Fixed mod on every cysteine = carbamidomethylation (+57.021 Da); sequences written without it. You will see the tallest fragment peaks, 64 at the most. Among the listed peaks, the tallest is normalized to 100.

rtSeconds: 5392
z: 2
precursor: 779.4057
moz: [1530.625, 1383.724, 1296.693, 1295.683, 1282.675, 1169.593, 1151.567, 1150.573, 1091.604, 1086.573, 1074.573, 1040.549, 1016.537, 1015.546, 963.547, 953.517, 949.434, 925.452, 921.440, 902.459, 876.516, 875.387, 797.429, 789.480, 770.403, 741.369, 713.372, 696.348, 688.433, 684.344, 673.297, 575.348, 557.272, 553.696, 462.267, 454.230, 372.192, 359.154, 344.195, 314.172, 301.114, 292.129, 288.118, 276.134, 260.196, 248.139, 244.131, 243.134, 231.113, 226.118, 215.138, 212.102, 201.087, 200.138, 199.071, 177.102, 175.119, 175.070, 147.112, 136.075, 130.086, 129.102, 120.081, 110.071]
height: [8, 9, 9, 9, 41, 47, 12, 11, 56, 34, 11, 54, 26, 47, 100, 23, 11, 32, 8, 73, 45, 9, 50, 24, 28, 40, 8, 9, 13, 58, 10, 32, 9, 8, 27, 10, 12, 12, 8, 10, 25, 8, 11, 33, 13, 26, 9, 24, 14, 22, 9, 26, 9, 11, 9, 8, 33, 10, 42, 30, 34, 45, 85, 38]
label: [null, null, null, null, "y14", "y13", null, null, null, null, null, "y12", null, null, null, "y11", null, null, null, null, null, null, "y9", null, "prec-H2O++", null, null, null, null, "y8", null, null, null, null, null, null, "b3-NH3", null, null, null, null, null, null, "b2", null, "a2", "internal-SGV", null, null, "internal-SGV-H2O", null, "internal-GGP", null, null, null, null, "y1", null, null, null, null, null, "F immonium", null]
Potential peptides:
* QFLESGVLGSGGGPPR | 0.90
Precursor error: +1.4 ppm
Explained intensity: 34%
Bonds covered: 7 of 15
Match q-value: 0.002
Organism: Mus musculus
Probably mixed in: SSSGFQSSTLLTSVR (2+, m/z 778.90): b2 175.070, y4 462.267, y5 575.348, y6 688.433, y7 789.480, y8 876.516, y9 963.547, y10 1091.604

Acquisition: The sample is from Mus musculus. Conditions of this sample: material: whole brain; genotype: microglia-specific Grb2 knockout (Cx3cr1-Cre Grb2 fl/fl); health: hydrocephalus. Digest: trypsin. Measured on Q Exactive Plus (HCD).